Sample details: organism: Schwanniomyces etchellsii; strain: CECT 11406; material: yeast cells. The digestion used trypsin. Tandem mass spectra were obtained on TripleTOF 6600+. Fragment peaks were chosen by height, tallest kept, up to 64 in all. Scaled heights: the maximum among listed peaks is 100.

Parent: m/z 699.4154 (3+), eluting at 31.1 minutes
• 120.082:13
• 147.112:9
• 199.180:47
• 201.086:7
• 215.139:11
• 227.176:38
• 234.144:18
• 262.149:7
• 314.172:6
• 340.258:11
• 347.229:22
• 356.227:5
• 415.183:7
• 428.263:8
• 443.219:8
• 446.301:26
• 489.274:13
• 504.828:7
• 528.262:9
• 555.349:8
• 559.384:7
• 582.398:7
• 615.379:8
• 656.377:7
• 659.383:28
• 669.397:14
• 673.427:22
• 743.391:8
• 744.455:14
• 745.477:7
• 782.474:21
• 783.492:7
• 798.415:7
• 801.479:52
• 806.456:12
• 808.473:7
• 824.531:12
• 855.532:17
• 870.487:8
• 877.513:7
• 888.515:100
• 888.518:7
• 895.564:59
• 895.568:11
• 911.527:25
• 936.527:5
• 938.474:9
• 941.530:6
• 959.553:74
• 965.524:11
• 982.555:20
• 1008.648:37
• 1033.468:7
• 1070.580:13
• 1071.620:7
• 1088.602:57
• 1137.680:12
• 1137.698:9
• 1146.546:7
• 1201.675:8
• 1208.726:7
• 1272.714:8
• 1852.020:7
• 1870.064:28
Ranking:
  IILNKLEAIEASGANIVLSK - confident
Mods: none; Calculated monoisotopic mass: 2095.2253 Da; Error: -0.4 ppm; Observed mass: 2095.224 Da
Assigned peaks:
mz,ion
888.52,y(9)
959.55,y(10)
895.56,b(8)
1088.60,y(11)
801.48,y(8)
199.18,a(2)
227.18,b(2)
1008.65,b(9)
1870.06,y(18)
446.30,y(4)
347.23,y(3)
673.43,y(6)
234.14,y(2)
744.46,y(7)
1070.58,y(11)-H2O
824.53,b(7)
1137.68,b(10)
340.26,b(3)
215.14,y(4)-NH3²⁺
147.11,y(1)
870.49,y(9)-H2O
1272.71,y(13)
1201.68,y(12)
559.38,y(5)
201.09,int(EA)
504.83,b(9)²⁺
582.40,b(5)
1208.73,b(11)
1852.02,y(18)-H2O
314.17,int(LEA)
941.53,y(10)-H2O
356.23,int(LNK)